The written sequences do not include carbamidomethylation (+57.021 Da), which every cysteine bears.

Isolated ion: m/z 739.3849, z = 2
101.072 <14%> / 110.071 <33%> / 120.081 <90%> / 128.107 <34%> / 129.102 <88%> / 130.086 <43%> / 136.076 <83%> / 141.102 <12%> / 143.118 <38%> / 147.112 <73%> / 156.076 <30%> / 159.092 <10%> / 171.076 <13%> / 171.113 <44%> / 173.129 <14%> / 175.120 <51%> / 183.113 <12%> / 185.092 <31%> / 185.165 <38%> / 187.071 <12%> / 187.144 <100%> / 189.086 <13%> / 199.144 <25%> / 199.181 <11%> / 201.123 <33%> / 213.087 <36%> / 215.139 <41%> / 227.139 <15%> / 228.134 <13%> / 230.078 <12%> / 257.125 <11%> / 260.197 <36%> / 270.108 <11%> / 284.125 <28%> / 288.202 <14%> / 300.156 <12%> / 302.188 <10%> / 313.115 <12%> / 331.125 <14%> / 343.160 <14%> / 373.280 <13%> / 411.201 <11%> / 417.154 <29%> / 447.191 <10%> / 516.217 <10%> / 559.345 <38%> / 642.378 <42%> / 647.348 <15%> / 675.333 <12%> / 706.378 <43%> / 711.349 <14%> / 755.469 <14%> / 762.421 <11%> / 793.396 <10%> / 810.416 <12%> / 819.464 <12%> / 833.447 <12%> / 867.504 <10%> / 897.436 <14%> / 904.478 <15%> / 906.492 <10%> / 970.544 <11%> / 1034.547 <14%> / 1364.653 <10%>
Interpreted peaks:
mz,ion
147.112,y1 +K
260.197,y2 +L
373.280,y3 +L
559.345,y5 +GE
706.378,y6 +M[+15.9949]
819.464,y7 +I
1034.547,y9 +SQ
171.113,b2 +IG
228.134,b3 +G
343.160,b4 +D
129.102,y1-H2O
130.086,y1-NH3
642.378,y6-CH4SO
755.469,y7-CH4SO
143.118,a2
230.078,internal-GGD
300.156,internal-GEL
331.125,internal-GGDT
447.191,internal-IM[+15.9949]GE
101.072,immonium Q
Best candidate: IGGDTSQIM[+15.9949]GELLK
Match confidence: 99%
Modified residues: oxidation on M9; Molecular formula: C62H108N16O23S; Monoisotopic mass: 1476.7494 Da; Error: +4.0 ppm; Backbone bonds with an ion: 10 of 13; Source protein: V-type proton ATPase subunit (PHATR_21030, B5Y3H8); Protein positions: 222-235; Observed mass: 1476.755 Da

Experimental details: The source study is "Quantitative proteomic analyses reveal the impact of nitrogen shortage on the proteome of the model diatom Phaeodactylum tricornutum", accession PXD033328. This one is from Phaeodactylum tricornutum. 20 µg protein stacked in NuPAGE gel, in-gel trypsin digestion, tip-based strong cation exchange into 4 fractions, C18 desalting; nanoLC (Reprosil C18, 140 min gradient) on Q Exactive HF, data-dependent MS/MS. The sample: strain: Pt1 CCMP2561; material: cells; time: 7 days. Digest: trypsin. Fragmentation: HCD; instrument: Q Exactive HF.